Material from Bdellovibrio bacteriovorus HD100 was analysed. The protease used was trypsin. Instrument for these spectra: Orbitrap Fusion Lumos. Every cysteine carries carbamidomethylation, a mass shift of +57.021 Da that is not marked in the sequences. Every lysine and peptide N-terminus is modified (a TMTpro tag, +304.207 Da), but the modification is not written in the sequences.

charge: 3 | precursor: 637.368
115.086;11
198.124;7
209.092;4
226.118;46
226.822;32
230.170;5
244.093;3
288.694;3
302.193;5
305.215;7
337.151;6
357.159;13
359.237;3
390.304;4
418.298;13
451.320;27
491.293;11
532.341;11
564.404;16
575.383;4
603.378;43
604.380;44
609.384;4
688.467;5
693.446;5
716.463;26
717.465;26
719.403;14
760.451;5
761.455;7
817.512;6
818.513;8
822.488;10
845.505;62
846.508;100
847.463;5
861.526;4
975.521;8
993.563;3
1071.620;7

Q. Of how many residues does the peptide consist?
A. The peptide is 10 residues long.

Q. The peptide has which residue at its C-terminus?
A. It is lysine (K).

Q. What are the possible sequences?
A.
1. WLDQQIEELK | secure

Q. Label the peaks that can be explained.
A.
* 305.215 = intact tag
* 451.320 = y1
* 491.293 = b1
* 564.404 = y2
* 604.380 = b2
* 693.446 = y3
* 719.403 = b3
* 822.488 = y4
* 847.463 = b4
* 975.521 = b5

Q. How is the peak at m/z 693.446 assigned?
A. Ion y3 is the peak at m/z 693.446: the last 3 residues (ELK), charge 1+.

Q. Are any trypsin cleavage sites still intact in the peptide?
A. None present.

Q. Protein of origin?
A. EcxA zinc-binding domain-containing protein (Bd1841, Q6MM07), residues 680 to 689.

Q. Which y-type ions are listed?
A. y1, y2, y3 and y4.